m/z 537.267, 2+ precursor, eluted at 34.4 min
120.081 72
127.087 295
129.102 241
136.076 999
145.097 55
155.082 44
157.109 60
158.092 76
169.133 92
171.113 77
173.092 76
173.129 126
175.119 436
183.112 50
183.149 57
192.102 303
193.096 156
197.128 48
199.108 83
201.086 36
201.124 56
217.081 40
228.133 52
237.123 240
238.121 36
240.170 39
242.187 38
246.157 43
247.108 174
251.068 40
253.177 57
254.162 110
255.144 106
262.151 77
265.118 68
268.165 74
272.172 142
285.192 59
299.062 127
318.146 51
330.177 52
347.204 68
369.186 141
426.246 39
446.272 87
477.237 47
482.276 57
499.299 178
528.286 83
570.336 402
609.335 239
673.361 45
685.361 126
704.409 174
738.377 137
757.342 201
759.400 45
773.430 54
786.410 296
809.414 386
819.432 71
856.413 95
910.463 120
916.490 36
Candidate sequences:
  YTAEYVTAR [firm]
Monoisotopic mass: 1072.5189 Da
Bonds covered: 8 of 8
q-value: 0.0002
Protein match: Uncharacterized protein (PTSG_13130, F2USE3)
Position in protein: 1462-1470
Neutral mass: 1072.519 Da
Order not shown by the fragments: none
Annotated peaks:
136.08	immonium Y
175.12	y(1)
809.41	y(7)
237.12	a(2)
609.34	y(5)
247.11	b(2)-H2O
738.38	y(6)
910.46	y(8)
446.27	y(4)
158.09	y(1)-NH3
347.20	y(3)
265.12	b(2)
157.11	y(1)-H2O
330.18	y(3)-NH3
318.15	b(3)-H2O
246.16	y(2)

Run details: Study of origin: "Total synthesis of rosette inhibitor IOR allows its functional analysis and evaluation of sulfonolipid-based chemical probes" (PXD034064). Digestion: trypsin.